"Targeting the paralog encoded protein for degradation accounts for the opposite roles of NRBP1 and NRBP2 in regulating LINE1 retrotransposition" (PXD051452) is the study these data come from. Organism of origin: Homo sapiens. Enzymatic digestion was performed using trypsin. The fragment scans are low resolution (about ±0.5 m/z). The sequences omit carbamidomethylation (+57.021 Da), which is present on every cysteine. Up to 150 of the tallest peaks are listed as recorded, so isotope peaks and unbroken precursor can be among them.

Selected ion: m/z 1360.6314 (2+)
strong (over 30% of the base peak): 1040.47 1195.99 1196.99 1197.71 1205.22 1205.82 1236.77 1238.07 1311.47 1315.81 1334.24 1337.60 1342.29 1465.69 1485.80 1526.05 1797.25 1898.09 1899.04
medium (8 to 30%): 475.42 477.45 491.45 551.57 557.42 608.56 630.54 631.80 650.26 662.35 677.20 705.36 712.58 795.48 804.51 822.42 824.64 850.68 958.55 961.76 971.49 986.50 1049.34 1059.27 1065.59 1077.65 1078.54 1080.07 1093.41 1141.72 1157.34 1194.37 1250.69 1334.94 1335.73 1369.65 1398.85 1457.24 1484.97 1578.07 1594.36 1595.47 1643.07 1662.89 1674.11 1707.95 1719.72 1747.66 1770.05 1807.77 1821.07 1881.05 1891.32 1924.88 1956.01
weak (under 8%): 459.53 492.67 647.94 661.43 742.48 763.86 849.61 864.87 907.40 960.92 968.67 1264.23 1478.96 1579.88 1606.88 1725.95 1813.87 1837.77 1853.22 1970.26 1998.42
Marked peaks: none
Sequence: no confident match
Neutral mass: 2719.248 Da